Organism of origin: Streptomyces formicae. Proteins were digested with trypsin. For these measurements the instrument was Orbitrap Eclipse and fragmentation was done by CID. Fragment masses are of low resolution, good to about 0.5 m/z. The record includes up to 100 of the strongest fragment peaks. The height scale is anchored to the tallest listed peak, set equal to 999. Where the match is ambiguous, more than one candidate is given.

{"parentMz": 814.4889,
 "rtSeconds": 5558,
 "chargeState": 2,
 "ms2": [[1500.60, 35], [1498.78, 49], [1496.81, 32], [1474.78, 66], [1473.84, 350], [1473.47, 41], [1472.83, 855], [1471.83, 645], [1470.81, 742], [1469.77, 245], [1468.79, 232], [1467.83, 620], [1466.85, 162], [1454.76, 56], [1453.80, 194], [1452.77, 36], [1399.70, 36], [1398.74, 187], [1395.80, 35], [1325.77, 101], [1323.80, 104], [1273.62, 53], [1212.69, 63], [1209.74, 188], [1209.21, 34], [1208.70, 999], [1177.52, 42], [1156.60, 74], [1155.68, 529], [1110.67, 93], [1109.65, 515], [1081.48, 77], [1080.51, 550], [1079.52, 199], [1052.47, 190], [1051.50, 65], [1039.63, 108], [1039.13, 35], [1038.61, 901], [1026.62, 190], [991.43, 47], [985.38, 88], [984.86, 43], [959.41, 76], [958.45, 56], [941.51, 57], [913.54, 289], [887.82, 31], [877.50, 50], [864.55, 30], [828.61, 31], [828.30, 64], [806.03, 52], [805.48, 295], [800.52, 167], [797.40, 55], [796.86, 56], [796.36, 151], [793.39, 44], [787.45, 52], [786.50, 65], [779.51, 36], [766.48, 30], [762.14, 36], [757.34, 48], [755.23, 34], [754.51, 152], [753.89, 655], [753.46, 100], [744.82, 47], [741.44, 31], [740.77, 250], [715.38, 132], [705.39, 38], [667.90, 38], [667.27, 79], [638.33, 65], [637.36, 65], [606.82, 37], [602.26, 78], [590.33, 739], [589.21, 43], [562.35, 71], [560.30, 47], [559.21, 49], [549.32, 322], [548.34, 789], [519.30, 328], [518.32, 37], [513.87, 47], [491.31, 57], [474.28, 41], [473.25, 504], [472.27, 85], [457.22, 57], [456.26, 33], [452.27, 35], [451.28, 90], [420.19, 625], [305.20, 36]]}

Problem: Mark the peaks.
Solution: 473.25 y4, 602.26 y5 +E, 715.38 y6 +L, 828.61 y7 +L, 941.51 y8 +L, 1038.61 y9 +P, 1109.65 y10 +A, 1208.70 y11 +V, 420.19 b1 +(+304.21)-D, 519.30 b2 +V, 590.33 b3 +A, 800.52 b5 +PL, 913.54 b6 +L, 1026.62 b7 +L, 1155.68 b8 +E, 1212.69 b9 +G, 1325.77 b10 +L, 1453.80 b11 +Q, 456.26 y4-NH3, 491.31 a2, 562.35 a3, 805.48 precursor-H2O++, 474.28 y4 isotope, 1110.67 y10 isotope, 1156.60 b8 isotope, 1454.76 b11 isotope

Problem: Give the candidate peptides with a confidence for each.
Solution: {"(+304.21)-DVAPLLLEGLQR": "99%"}

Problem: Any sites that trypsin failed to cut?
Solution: None.

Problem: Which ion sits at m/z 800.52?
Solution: The m/z 800.52 peak is b5, meaning the first 5 residues (DVAPL), charge 1+.

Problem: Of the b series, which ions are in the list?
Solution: b1, b2, b3, b5, b6, b7, b8, b9, b10 and b11.

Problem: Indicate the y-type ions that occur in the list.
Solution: y4, y5, y6, y7, y8, y9, y10 and y11.